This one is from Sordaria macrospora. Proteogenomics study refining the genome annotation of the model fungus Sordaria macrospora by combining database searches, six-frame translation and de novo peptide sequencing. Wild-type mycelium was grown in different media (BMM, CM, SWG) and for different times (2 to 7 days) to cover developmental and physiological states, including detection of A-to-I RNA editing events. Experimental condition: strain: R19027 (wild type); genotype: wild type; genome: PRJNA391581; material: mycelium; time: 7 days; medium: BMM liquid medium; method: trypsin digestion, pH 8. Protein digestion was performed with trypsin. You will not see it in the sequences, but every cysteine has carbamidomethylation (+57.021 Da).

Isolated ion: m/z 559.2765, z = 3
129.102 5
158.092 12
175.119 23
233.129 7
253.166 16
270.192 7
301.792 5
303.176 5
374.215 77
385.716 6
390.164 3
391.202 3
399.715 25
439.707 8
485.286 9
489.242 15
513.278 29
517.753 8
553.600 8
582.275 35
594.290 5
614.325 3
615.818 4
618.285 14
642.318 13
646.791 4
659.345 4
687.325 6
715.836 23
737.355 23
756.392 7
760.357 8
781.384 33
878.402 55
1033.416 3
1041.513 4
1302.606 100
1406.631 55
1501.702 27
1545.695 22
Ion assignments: 175.119 -> y1+ +R, 303.176 -> y3+ +GA, 374.215 -> y4+ +A, 489.242 -> y5+ +D, 618.285 -> y6+ +E, 878.402 -> y8+ +PY, 439.707 -> y8++, 517.753 -> y9++ +R, 582.275 -> y10++ +E, 646.791 -> y11++ +E, 1406.631 -> y12+ +N, 270.192 -> b2+ +IR, 513.278 -> b4+ +NE, 642.318 -> b5+ +E, 399.715 -> b6++ +R, 594.290 -> b9++ +PYE, 1302.606 -> b10+ +D, 687.325 -> b11++ +A, 715.836 -> b12++ +G, 1501.702 -> b13+ +A, 158.092 -> y1-NH3+, 1545.695 -> y13-NH3+, 253.166 -> b2-NH3+, 391.202 -> b6-NH3++, 1041.513 -> b8-NH3+, 485.286 -> a4+, 614.325 -> a5+, 553.600 -> prec-NH3+++, 390.164 -> internal-PYE
Top hit: IRNEERPYEDAGAR - 99%
Formula: C69H110N24O25; Monoisotopic mass: 1674.8074 Da; Intensity explained: 85%; Cleavages seen: 11 of 13; Protein: TauD/TfdA-like domain-containing protein (SMACR_12729, A0A8S8ZL79); Location: 58-71; Organism: Sordaria macrospora